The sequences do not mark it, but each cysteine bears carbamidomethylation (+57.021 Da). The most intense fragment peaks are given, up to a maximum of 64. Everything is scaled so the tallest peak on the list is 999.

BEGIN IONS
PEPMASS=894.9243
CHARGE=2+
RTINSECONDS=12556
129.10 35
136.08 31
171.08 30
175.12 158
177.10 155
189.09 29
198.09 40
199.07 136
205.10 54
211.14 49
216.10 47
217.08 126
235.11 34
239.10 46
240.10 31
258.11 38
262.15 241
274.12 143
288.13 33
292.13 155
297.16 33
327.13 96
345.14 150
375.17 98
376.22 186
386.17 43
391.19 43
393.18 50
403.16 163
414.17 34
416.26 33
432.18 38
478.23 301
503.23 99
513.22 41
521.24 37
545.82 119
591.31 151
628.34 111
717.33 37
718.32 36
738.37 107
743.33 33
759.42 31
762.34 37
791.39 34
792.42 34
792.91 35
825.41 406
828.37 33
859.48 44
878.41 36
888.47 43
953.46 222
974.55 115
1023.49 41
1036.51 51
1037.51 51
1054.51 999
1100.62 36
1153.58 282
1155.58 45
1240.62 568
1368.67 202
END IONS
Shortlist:
1) GFSEQSVTQSFLSESR, 99%
PTMs: none
Calculated monoisotopic mass: 1787.8326 Da
Source protein: GTPase IMAP family member 8 (GIMAP8, Q8ND71)
Residues: 276-291
What each peak is: 1054.51 -> y9; 1240.62 -> y11; 825.41 -> y7; 478.23 -> y4; 1153.58 -> y10; 262.15 -> y2; 953.46 -> y8; 1368.67 -> y12; 403.16 -> b4-H2O; 175.12 -> y1; 177.10 -> a2; 292.13 -> b3; 591.31 -> y5; 345.14 -> int(SEQ); 274.12 -> b3-H2O; 199.07 -> int(SE-H2O); 217.08 -> int(SE); 738.37 -> y6; 327.13 -> int(SEQ-H2O); 205.10 -> b2; 1037.51 -> y9-H2O iso1; 1036.51 -> y9-H2O; 216.10 -> int(QS); 391.19 -> y3; 198.09 -> int(QS-H2O); 258.11 -> int(EQ); 717.33 -> b7-H2O; 235.11 -> int(FS); 240.10 -> int(EQ-H2O); 189.09 -> int(SE-CO)

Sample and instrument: Taxonomy: Homo sapiens. Sample conditions: material: peripheral blood mononuclear cell nuclear extract; treatment: none (nuclear proteome); extract: nuclear extract, FASP digest; method: label-free, SAX fractionation; fraction: SAX pH 8. Fragmentation by HCD.